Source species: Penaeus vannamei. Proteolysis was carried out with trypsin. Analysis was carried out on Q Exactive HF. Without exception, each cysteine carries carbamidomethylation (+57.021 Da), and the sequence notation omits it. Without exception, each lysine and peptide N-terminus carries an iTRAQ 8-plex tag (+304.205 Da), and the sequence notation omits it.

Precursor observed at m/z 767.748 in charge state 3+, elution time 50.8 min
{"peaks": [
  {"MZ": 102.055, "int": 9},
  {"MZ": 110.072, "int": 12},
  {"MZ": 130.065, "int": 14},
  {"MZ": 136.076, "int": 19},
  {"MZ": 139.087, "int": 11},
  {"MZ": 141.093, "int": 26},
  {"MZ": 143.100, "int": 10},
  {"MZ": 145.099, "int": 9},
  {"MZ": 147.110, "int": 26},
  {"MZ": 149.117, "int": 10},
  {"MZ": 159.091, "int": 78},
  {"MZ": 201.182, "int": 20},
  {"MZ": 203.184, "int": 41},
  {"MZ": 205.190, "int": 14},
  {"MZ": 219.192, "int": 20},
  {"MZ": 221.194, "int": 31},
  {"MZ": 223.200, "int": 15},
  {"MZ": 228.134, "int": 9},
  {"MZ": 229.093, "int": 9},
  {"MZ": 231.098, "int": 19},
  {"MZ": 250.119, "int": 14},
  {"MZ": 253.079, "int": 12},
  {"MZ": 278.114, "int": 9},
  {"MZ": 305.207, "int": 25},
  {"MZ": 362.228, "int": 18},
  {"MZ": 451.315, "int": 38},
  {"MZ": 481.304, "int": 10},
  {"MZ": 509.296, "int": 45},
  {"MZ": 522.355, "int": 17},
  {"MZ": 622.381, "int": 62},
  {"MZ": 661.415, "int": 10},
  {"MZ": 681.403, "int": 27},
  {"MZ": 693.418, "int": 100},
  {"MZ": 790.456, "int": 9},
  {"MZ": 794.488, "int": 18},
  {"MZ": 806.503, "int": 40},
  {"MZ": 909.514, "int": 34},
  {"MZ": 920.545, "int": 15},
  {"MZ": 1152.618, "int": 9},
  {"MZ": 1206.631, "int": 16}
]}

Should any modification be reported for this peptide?
No, none to report.

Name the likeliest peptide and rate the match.
GFLAINNDGWDLKET (very strong)

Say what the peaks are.
y1-H2O 102.055 | imm(W) 159.091 | int(IN) 228.134 | int(NN) 229.093 | y2-H2O 231.098 | b1 362.228 | a2 481.304 | b2 509.296 | b3 622.381 | int(DLK) 661.415 | y3 681.403 | b4 693.418 | int(DLKE) 790.456 | y4 794.488 | b5 806.503 | y5 909.514 | b6 920.545 | y7 1152.618 | b9 1206.631